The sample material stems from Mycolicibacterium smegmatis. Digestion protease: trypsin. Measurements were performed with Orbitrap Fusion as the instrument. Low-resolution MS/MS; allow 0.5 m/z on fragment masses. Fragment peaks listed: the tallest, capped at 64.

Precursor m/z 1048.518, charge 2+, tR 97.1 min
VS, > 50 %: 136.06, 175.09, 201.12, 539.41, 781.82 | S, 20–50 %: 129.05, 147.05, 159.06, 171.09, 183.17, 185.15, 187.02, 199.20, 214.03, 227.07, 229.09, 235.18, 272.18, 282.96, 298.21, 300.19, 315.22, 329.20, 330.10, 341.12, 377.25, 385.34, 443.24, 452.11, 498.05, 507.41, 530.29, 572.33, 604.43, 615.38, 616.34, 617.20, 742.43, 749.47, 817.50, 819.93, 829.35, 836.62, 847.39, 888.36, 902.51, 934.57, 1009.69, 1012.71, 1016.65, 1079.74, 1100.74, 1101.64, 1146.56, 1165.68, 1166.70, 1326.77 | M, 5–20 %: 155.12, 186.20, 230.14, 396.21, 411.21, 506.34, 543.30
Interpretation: AVTDDEWLSENSPIPLGPR
Confidence in the match: 99%
Calculated mass: 2095.0222 Da
Bonds covered: 8 of 18
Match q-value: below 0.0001
Taxon: Mycolicibacterium smegmatis
Stretches of unproven order: A1-V2, T3-S9, P13-I14, P15-L16, G17-P18
Fragment assignments: {"Imm-W": 159.06, "b2": 171.09, "y1": 175.09, "y2 or b3": 272.18, "y3": 329.20, "y5": 539.41, "y7": 749.47, "y8": 836.62, "a8": 902.51, "y10": 1079.74, "b10": 1146.56}